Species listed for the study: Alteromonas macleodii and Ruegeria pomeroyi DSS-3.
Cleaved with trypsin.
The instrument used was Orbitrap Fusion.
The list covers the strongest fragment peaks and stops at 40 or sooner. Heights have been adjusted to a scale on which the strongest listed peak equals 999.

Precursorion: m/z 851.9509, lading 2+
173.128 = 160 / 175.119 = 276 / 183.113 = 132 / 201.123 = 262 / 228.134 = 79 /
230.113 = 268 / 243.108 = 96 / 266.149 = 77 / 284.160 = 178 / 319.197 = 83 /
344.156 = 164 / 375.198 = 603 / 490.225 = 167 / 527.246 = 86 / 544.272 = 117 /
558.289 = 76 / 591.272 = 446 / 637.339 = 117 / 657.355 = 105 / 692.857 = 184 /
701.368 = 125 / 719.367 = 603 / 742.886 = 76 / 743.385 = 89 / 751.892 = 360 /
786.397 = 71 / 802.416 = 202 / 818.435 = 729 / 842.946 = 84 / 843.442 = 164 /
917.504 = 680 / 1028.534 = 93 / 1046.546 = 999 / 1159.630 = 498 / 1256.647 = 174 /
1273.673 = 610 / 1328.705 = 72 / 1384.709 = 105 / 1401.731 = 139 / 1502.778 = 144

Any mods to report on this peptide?
No, none.

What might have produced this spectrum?
VTTQNLEVVKTDAER
How sure: very strong

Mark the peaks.
a2 (173.128) | y1 (175.119) | b2-18 (183.113) | b2 (201.123) | NL internal (228.134) | TQ internal (230.113) | QN internal (243.108) | b3-18 (284.160) | TQN internal (344.156) | y3 (375.198) | y4 (490.225) | b5-17 (527.246) | b5 (544.272) | y5 (591.272) | y11(2+) (637.339) | b6 (657.355) | y12-17(2+) (692.857) | y12(2+) (701.368) | y6 (719.367) | y13-18(2+) (742.886) | y13-17(2+) (743.385) | y13(2+) (751.892) | b7 (786.397) | y14(2+) (802.416) | y7 (818.435) | precursor-18(2+) (842.946) | precursor-17(2+) (843.442) | y8 (917.504) | y9-18 (1028.534) | y9 (1046.546) | y10 (1159.630) | y11-17 (1256.647) | y11 (1273.673) | b12 (1328.705) | y12-17 (1384.709) | y12 (1401.731) | y13 (1502.778)

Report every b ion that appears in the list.
b2, b5, b6, b7 and b12.